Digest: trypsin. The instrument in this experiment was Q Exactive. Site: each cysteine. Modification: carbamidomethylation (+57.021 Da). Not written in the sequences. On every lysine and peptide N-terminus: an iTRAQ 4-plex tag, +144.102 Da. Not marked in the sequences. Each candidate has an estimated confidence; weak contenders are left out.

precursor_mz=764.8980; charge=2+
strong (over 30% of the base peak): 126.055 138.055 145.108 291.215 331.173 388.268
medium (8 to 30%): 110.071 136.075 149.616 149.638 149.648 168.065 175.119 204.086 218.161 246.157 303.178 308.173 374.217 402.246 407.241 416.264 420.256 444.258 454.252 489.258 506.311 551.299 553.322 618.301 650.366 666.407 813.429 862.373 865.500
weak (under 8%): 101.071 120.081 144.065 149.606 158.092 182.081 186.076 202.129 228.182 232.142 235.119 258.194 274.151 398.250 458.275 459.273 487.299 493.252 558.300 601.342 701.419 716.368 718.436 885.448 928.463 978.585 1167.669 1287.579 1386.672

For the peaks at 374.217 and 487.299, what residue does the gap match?
Gap 113.082: leucine or isoleucine (L/I), residue mass 113.084.

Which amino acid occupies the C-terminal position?
K, lysine.

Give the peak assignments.
291.215 → y1
420.256 → y2
551.299 → y3
650.366 → y4
813.429 → y5
928.463 → y6
246.157 → b1
374.217 → b2
487.299 → b3
601.342 → b4
716.368 → b5
402.246 → y2-H2O
218.161 → a1
101.071 → imm. Q
136.075 → imm. Y
145.108 → tag ion

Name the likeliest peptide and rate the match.
1) TQINN(deam)YVMEK, probability 99%

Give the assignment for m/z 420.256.
m/z 420.256, ion y2, the last 2 residues (EK), charge 1+.

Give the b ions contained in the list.
b1, b2, b3, b4 and b5.